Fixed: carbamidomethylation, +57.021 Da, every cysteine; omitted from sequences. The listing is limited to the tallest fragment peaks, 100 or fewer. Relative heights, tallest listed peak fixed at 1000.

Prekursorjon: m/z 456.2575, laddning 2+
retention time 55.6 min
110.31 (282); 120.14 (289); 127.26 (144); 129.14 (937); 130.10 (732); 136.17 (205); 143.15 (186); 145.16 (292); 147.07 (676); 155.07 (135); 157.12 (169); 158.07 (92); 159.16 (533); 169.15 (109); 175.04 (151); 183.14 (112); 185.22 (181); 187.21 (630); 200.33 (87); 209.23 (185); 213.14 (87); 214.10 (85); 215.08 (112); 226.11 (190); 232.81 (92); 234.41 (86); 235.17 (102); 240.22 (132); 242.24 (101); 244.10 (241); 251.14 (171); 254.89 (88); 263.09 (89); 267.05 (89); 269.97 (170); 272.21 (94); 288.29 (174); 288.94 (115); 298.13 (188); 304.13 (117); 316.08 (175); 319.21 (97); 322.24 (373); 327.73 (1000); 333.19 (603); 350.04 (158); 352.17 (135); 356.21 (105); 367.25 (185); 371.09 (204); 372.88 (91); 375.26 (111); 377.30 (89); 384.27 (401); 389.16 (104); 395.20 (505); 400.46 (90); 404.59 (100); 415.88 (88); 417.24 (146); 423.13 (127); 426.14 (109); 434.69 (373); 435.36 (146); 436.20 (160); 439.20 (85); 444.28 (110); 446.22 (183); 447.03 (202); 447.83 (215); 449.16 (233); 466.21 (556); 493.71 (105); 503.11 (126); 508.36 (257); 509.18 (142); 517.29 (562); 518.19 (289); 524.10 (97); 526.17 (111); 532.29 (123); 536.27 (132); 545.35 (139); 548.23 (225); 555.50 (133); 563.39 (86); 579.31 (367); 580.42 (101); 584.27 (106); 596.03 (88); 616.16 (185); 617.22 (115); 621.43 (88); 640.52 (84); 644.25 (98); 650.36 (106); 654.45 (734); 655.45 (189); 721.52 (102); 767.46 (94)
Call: [Carbamyl]-TLHALWK (fairly confident)
PTMs: carbamylation on the N-terminus
Chemical formula: C43H66N12O10
Matched intensity: 37%
Bond coverage: 6 of 6
Protein match: Phosphoenolpyruvate carboxylase (ppc, A0A1S1P929)
Position in protein: 420-426
Taxon: Methylorubrum extorquens
Observed mass: 910.500 Da
Fragment annotation: 129.14 [y1-H2O] | 147.07 [y1] | 159.16 [Imm-W] | 240.22 [b2-H2O] | 327.73 [y5^2] | 333.19 [y2] | 367.25 [a3] | 384.27 [y6^2] | 395.20 [b3] | 446.22 [y3] | 466.21 [b4] | 517.29 [y4] | 579.31 [b5] | 580.42 [b5+i] | 654.45 [y5] | 655.45 [y5+i] | 767.46 [y6]

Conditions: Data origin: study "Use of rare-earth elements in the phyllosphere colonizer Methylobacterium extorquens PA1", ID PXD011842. Organism: Methylorubrum extorquens PA1. Conditions of this sample: strain: PA1; material: bacterial cells. enzyme=trypsin. How were the spectra acquired? On Orbitrap Fusion, using HCD. Fragment m/z values are accurate only to about 0.5.